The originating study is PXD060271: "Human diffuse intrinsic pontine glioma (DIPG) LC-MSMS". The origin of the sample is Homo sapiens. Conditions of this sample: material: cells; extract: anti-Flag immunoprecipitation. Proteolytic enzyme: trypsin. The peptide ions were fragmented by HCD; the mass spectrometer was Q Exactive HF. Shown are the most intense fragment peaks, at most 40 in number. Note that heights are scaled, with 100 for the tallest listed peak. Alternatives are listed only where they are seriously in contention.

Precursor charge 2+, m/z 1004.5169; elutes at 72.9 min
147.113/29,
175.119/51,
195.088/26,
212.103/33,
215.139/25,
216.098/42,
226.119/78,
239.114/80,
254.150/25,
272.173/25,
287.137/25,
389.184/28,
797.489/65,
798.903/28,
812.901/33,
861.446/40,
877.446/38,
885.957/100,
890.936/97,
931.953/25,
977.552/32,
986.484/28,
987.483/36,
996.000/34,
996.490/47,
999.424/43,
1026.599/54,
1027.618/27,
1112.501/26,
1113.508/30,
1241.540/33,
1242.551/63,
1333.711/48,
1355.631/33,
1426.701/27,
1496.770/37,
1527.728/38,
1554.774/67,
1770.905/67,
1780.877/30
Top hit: (cam)-TGAPQYGSYGTAPVNLNIK
Assignment confidence: very weak
Observed mass: 2007.019 Da
Fragment assignments:
mz,ion
147.113,y1
216.098,b2
226.119,GAP internal
287.137,b3
389.184,PQY internal
797.489,y7
861.446,y16^2
996.000,precursor-NH3^2
1026.599,y10
1333.711,y13
1496.770,y14